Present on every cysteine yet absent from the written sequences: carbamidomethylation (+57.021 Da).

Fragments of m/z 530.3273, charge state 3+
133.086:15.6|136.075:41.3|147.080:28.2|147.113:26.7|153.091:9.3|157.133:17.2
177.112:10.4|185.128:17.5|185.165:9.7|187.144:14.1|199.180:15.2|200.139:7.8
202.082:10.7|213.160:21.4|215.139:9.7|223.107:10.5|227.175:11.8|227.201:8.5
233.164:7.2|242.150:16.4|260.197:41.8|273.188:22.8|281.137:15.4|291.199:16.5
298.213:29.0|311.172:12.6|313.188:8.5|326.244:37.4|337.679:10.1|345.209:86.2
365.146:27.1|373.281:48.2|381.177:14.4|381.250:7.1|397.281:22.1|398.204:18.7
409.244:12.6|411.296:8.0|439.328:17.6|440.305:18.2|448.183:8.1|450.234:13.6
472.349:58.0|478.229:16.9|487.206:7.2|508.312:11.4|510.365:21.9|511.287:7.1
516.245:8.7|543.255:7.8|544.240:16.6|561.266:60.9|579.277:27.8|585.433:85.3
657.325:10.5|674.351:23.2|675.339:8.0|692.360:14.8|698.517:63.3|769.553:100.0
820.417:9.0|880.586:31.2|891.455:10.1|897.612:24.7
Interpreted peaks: y1 +K (147.113), y2 +L (260.197), y3 +L (373.281), y3^2 (187.144), y4 +V (472.349), y5 +L (585.433), y6 +L (698.517), y7 +A (769.553), y8 +Q (897.612), b3 +YSN (365.146), b4 +L (478.229), b5 +T (579.277), b6 +L (692.360), b7 +Q (820.417), b8 +A (891.455), y8-17 (880.586), b5-18 (561.266), b6-18 (674.351), b6-17 (675.339), a2 (223.107), a4 (450.234), internal AL-28 (157.133), internal AL (185.128), internal LV-28 (185.165), internal LL-28 (199.180), internal SN (202.082), internal LV (213.160), internal LT (215.139), internal LL (227.175), internal LQ (242.150), internal ALL (298.213), internal LQA (313.188), internal LLV (326.244), internal ALLV (397.281), internal LLVL (439.328), imm Y (136.075)
Likeliest peptide: YSNLTLQALLVLLK (very strong, 99%)
Modified residues: none
Chemical formula: C75H129N17O20
Monoisotopic mass: 1587.9600 Da
Error: +0.1 ppm
Taxon: Drosophila melanogaster
Order not fixed by the main ion series: Y1-N3

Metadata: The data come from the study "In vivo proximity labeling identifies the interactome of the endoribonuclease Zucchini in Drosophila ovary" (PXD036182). The sample material stems from Drosophila melanogaster. Experimental condition: material: ovary; genotype: transgenic Zucchini-TurboID; treatment: bait: Zucchini-TurboID; extract: streptavidin-enriched biotinylated peptides. Protease: trypsin. Fragment spectra were generated by HCD and measured on Orbitrap Eclipse.